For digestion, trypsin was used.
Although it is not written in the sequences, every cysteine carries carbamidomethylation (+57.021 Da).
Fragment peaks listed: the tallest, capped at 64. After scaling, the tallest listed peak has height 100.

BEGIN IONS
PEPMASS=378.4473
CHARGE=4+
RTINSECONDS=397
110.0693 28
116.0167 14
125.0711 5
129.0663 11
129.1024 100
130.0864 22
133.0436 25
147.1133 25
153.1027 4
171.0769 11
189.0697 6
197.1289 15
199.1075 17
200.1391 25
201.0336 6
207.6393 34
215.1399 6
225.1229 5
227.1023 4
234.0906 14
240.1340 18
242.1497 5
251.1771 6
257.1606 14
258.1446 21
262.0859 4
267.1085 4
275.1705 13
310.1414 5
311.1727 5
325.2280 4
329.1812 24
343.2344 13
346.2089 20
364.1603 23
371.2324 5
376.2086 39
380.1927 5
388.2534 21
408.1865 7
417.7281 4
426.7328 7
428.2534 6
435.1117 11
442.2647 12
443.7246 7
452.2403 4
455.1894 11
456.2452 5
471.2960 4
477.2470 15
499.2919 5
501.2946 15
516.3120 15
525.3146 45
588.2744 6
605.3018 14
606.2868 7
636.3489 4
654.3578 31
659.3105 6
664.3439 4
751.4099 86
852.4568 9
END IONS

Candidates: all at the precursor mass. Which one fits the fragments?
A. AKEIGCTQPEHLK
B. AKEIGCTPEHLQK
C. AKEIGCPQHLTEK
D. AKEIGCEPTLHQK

Choice B, AKEIGCTPEHLQK.

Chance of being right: 99%
Peak labels: 110.0693 is immonium H, 129.1024 is y1-H2O, 130.0864 is y1-NH3, 133.0436 is immonium C(cam), 147.1133 is y1, 199.1075 is internal TP, 200.1391 is b2, 227.1023 is internal PE, 234.0906 is internal CT-CO, 242.1497 is internal LQ, 257.1606 is y2-H2O, 258.1446 is y2-NH3, 262.0859 is internal CT, 267.1085 is internal EH, 275.1705 is y2, 311.1727 is b3-H2O, 329.1812 is b3, 364.1603 is internal PEH, 371.2324 is y3-NH3, 376.2086 is y6^2, 380.1927 is internal EHL, 388.2534 is y3, 417.7281 is y7-H2O^2, 426.7328 is y7^2, 428.2534 is internal KEIG, 442.2647 is b4, 471.2960 is a5, 477.2470 is internal PEHL, 499.2919 is b5, 525.3146 is y4, 605.3018 is internal PEHLQ, 636.3489 is y5-H2O, 654.3578 is y5, 659.3105 is b6, 751.4099 is y6, 852.4568 is y7